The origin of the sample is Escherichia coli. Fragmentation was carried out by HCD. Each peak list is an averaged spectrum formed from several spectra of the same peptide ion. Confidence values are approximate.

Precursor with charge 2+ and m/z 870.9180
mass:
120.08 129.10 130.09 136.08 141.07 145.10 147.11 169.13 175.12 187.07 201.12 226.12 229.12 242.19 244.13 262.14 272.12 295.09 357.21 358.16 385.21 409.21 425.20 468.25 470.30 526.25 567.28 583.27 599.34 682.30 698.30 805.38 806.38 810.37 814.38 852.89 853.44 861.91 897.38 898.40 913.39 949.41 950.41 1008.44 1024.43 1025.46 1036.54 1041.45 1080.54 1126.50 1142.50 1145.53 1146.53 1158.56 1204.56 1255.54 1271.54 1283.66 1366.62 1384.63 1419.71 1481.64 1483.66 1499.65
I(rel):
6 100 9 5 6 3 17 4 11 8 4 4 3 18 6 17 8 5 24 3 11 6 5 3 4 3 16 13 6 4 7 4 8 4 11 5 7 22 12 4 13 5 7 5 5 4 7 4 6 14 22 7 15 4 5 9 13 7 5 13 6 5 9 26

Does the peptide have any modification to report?
Modified: yes (oxidation on T12).

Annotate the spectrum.
y(1) (147.11), y(2) (262.14), y(3) (409.21), y(4) (526.25), y(5) (583.27), y(6) (698.30), y(8) (913.39), y(9) (1041.45), y(10) (1142.50), y(11) (1271.54), y(12) (1384.63), y(13) (1499.65), y(14)^2+ (814.38), b(2) (242.19), b(3) (357.21), b(4) (470.30), b(5) (599.34), b(10) (1158.56), y(1)-H2O (129.10), y(1)-NH3 (130.09), y(2)-H2O (244.13), y(9)-NH3 (1024.43), y(12)-H2O (1366.62), y(13)-H2O (1481.64), y(14)-H2O^2+ (805.38), p-H2O^2+ (861.91), internal-DL-CO (201.12), internal-DL (229.12), internal-DLE (358.16), F immonium (120.08)

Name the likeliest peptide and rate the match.
1. LKDLETQSQDGT[+15.9949]FDK (prob. 99%)

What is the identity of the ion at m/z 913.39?
The peak at m/z 913.39 is assigned to y(8), which represents the last 8 residues (SQDGTFDK), charge 1+.

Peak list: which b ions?
b2, b3, b4, b5 and b10.

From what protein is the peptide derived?
Small ribosomal subunit protein uS2 (rpsB, P0A7V0), residues 114 to 128.

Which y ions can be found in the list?
y1, y2, y3, y4, y5, y6, y8, y9, y10, y11, y12, y13 and y14.